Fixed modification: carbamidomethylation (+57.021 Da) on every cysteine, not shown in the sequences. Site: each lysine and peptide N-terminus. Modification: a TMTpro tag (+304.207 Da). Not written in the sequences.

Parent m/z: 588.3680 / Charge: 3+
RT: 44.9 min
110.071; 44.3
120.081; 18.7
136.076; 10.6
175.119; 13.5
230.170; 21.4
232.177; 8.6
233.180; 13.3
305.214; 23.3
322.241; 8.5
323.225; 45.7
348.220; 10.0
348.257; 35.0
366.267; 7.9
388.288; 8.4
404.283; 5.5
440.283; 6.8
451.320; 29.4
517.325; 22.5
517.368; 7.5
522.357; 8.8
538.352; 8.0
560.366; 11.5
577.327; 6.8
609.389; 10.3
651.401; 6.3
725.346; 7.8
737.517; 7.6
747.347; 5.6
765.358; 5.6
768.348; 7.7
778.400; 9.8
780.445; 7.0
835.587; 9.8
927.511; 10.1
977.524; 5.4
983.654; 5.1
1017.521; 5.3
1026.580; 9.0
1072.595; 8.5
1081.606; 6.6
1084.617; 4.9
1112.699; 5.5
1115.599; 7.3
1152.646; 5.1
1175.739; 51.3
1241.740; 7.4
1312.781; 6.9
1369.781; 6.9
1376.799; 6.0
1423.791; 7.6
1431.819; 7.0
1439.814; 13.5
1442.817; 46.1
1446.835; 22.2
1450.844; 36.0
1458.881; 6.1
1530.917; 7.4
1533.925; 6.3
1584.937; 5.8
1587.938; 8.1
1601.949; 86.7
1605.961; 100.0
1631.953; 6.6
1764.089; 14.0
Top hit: KVFEEAK - fairly confident, 90%
Mods: only the fixed ones | Chemical formula: C63[13C]21H138N12[15N]6O21 | Backbone bonds with an ion: 6 of 6 | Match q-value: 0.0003 | Observed mass: 1762.082 Da
Peak identities:
451.32 y1 +K
522.36 y2 +A
651.40 y3 +E
780.45 y4 +E
927.51 y5 +F
1026.58 y6 +V
737.52 b1 +K
983.65 b3 +VF
1112.70 b4 +E
1241.74 b5 +E
1312.78 b6 +A
120.08 Imm-F
305.21 cleaved tag

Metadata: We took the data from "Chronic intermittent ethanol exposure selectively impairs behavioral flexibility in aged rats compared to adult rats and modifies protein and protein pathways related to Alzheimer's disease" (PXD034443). The sample is from Rattus norvegicus. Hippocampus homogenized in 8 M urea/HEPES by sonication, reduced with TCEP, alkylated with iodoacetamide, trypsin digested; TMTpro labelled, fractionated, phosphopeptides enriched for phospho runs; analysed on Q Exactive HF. Sample details: material: hippocampus; time: aged (70 weeks old at start); tmt mix: ethanol gavage and water gavage rats; fraction: 10. For digestion, trypsin was used. The instrument in this experiment was Q Exactive HF.